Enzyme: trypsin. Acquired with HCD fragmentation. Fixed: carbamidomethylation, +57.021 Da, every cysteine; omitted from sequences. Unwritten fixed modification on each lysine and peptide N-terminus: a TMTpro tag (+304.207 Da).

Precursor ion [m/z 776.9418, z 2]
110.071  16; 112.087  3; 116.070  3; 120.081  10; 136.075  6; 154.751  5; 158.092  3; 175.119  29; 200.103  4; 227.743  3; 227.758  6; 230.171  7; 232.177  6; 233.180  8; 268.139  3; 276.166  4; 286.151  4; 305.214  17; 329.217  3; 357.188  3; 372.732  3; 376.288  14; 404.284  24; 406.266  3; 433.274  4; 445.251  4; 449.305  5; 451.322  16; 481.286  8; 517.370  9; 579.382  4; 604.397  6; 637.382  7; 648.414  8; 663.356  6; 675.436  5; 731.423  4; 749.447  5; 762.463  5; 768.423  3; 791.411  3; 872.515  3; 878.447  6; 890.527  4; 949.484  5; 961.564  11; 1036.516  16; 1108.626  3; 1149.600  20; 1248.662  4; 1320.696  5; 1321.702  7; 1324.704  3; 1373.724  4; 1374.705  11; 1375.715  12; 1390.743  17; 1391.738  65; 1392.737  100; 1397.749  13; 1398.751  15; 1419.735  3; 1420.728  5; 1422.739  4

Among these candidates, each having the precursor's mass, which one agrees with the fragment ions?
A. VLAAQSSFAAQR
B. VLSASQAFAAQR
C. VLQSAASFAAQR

Answer: B

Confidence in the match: very high, 99%
Labelled peaks: 175.119 y1; 445.251 y4; 663.356 y6; 791.411 y7; 878.447 y8; 949.484 y9; 1036.516 y10; 1149.600 y11; 404.284 b1; 517.370 b2; 604.397 b3; 675.436 b4; 762.463 b5; 890.527 b6; 961.564 b7; 1108.626 b8; 158.092 y1-NH3; 286.151 y2-NH3; 357.188 y3-NH3; 872.515 b6-H2O; 376.288 a1; 768.423 parent-NH3^2; 112.087 R-NH3 immonium; 120.081 F immonium; 305.214 intact tag